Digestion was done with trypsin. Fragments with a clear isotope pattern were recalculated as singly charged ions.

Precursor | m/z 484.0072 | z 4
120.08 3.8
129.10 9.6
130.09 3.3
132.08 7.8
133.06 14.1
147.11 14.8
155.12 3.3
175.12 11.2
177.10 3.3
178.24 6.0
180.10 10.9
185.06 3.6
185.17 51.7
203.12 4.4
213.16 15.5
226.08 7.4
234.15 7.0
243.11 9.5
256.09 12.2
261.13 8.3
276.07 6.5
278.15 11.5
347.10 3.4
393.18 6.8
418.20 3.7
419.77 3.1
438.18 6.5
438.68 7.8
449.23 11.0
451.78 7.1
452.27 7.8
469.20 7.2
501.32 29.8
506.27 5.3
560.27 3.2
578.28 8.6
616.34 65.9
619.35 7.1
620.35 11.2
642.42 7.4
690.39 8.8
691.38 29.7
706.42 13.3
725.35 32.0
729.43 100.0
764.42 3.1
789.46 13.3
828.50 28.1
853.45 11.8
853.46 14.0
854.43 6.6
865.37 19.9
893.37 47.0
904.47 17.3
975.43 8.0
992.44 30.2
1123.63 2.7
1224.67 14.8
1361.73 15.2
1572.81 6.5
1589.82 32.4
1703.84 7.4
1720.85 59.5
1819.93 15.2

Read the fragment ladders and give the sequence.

From precursor m/z 484.0072 and charge 4+, the neutral mass comes to 1932.000 Da.

y series (read from the C-terminus; start 19.018, water plus a proton):
y1 175.12: +156.10 = R
y 501.32: +326.20 = unidentified residues
y 616.34: +115.02 = maybe D
y 729.43: +113.09 = L/I
y 828.50: +99.07 = V
y 1123.63: +295.13 = unidentified residues
y 1224.67: +101.04 = T
y 1361.73: +137.06 = H
y 1589.82: +228.09 = a gap that may be M + P, or N + N (this step gives no order)
y 1720.85: +131.03 = M
y 1819.93: +99.08 = V
What is left from the last y ion to MH+: 113.08 = L/I

These steps get as far as LVM[228.09]HT[295.13]VL[115.02][326.20]R, leaving the gaps open. Any L could be I.

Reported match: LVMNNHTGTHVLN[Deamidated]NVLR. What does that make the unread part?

Gap 228.09 -> NN (228.086)
Gap 295.13 -> GTH (295.128)
Gap 115.02 -> N[Deamidated] (115.027)
Gap 326.20 -> NVL (326.195)
Peptide mass: 1932.000 Da (calculated).

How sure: confident, 98%
Fragment annotation: 175.12 = y1 | 185.17 = a2 | 213.16 = b2 | 501.32 = y4 | 616.34 = y5 | 729.43 = y6 | 828.50 = y7 | 1123.63 = y10 | 1224.67 = y11 | 1361.73 = y12 | 1572.81 = y14-NH3 | 1589.82 = y14 | 1703.84 = y15-NH3 | 1720.85 = y15 | 1819.93 = y16